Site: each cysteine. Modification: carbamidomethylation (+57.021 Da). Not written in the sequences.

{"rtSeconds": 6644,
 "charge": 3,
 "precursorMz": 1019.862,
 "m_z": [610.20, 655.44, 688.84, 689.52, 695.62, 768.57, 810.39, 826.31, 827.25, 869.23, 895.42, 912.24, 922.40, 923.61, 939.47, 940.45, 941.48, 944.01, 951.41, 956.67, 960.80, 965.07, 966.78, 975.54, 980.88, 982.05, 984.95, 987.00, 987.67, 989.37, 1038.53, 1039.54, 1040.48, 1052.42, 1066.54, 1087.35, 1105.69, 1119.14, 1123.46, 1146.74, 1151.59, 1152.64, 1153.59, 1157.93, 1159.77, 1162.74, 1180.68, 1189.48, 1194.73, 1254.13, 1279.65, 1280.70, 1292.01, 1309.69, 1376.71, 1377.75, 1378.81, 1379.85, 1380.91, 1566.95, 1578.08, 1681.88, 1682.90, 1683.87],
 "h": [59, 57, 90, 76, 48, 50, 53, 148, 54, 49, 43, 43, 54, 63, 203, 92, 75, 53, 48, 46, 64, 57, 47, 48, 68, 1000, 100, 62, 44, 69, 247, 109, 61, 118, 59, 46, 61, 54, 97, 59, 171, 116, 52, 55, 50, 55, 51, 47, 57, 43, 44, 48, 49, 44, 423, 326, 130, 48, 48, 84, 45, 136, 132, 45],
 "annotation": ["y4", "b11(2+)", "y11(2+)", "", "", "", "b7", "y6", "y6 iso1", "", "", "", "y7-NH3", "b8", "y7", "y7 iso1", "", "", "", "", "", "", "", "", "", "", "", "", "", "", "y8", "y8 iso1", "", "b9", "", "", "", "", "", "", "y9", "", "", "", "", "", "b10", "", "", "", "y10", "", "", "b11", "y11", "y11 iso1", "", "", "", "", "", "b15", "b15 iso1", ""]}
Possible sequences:
1) DAPLREQLEQEATSLPKIVLSERQFC (99%)
Modified residues: only the fixed ones | Theoretical neutral mass: 3056.5601 Da | From protein: Sulfate adenylyltransferase (sua1, P78937) | Position in protein: 13-38 | Observed mass: 3056.564 Da | Order not fixed by the main ion series: D1-Q7, A12-L15, S21-E22, R23-C26

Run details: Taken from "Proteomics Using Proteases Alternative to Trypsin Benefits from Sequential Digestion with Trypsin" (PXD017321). Species sampled: Schizosaccharomyces pombe OY26. Sample conditions: strain: oy26; material: whole cell lysate; extract: in-gel digest with AspN. The proteins were cleaved with Asp-N. Instrument and fragmentation method: LTQ Orbitrap Elite, CID. MS2 resolution: low (0.5 m/z tolerance).